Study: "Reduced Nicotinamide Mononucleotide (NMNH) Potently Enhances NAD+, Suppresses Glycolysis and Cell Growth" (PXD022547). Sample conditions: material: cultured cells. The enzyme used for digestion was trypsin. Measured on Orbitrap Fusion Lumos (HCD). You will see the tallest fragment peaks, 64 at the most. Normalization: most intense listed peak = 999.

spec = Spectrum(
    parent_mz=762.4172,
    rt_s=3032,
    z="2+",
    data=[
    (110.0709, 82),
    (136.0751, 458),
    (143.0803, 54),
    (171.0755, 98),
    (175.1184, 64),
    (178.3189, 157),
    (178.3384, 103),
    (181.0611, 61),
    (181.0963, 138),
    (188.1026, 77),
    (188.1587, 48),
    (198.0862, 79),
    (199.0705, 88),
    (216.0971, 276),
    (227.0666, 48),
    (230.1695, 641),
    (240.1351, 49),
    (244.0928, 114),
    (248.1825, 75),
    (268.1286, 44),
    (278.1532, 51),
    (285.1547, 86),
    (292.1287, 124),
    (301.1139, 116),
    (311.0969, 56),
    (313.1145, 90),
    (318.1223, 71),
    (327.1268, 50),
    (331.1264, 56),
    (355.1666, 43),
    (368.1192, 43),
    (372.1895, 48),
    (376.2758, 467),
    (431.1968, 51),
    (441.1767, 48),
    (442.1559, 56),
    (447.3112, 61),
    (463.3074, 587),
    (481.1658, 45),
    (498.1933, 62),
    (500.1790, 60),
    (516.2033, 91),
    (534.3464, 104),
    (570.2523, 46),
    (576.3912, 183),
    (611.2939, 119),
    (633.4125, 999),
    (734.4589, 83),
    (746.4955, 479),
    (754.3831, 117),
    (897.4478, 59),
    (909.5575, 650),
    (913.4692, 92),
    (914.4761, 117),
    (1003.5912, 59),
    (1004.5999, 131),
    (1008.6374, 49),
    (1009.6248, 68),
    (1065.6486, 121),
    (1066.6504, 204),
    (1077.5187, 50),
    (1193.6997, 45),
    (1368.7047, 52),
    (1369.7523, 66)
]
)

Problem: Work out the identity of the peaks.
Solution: 633.4125 y4, 909.5575 y6, 230.1695 whole tag, 463.3074 y2, 746.4955 y5, 376.2758 y1, 136.0751 Imm-Y, 216.0971 b2, 576.3912 y3, 1065.6486 y8, 301.1139 internal DQG, 244.0928 internal DQ, 516.2033 b5, 313.1145 b3-H2O, 199.0705 b2-NH3, 285.1547 internal QGV, 198.0862 b2-H2O, 188.1026 a2, 498.1933 b5-H2O, 442.1559 b4-NH3, 331.1264 b3, 1008.6374 y7, 441.1767 b4-H2O, 1193.6997 y9

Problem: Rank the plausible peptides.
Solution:
* NTDQGVYLGLSK(tmt)	high, 99%

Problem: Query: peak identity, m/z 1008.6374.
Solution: The peak at m/z 1008.6374 belongs to y7, i.e. the last 7 residues (VYLGLSK), charge 1+.

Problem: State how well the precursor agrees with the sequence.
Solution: The calculated value is m/z 762.4170, and the resulting error is +0.3 ppm.

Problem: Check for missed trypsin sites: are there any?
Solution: None were missed.